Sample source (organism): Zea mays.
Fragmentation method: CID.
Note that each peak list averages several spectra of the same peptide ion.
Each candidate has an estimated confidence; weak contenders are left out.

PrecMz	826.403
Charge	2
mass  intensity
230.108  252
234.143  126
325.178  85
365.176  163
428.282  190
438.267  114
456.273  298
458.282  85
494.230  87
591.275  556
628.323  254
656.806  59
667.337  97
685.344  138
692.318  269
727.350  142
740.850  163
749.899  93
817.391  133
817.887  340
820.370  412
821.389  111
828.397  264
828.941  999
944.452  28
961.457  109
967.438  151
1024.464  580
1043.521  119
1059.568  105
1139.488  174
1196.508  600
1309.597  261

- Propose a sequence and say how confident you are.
  TAGLLGDGFGATPEMSK
Match probability: 0.99

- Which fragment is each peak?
  234.143 = y_2 +SK | 365.176 = y_3 +M | 494.230 = y_4 +E | 591.275 = y_5 +P | 692.318 = y_6 +T | 820.370 = y_8 +GA | 967.438 = y_9 +F | 1024.464 = y_10 +G | 1139.488 = y_11 +D | 1196.508 = y_12 +G | 1309.597 = y_13 +L | 230.108 = b_3 +TAG | 456.273 = b_5 +LL | 628.323 = b_7 +GD | 685.344 = b_8 +G | 325.178 = b_4-H2O | 438.267 = b_5-H2O | 667.337 = b_8-H2O | 1043.521 = b_12-H2O | 428.282 = a_5 | 817.391 = precursor-H2O++ | 817.887 = precursor-NH3++

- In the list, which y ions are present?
  y2, y3, y4, y5, y6, y8, y9, y10, y11, y12 and y13.

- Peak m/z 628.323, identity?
  The peak at m/z 628.323 is the ion b_7, which here means the first 7 residues (TAGLLGD), charge 1+.